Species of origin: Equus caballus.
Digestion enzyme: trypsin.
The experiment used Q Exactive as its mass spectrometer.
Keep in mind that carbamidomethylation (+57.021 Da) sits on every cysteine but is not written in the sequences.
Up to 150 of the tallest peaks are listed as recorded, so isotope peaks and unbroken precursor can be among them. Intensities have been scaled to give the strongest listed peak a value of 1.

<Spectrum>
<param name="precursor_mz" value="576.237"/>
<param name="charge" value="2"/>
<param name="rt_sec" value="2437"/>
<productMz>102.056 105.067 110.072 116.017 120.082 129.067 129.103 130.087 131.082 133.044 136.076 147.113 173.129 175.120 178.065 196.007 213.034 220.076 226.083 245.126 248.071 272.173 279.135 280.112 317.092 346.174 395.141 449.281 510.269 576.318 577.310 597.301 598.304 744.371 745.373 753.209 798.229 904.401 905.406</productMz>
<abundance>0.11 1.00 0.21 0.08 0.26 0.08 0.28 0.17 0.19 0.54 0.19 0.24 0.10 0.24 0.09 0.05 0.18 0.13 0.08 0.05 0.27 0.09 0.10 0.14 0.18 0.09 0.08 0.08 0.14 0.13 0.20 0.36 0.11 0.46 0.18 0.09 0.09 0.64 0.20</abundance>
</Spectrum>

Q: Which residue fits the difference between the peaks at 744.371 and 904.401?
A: Observed 160.030, residue mass 160.031, matched to cysteine (C) with carbamidomethylation.

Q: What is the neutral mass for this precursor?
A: 1150.459 Da; that is (m/z − 1.00728) times 2.

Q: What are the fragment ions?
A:
175.120  y1
510.269  y4
597.301  y5
744.371  y6
904.401  y7
248.071  b2
245.126  y2-NH3
346.174  y3-NH3
220.076  a2
395.141  int(CFS)
120.082  immonium F
133.044  immonium C(cam)
598.304  y5 13C
745.373  y6 13C
905.406  y7 13C

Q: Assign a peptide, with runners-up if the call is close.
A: SCCFSFTSR (confidence 0.99)

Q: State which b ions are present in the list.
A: b2.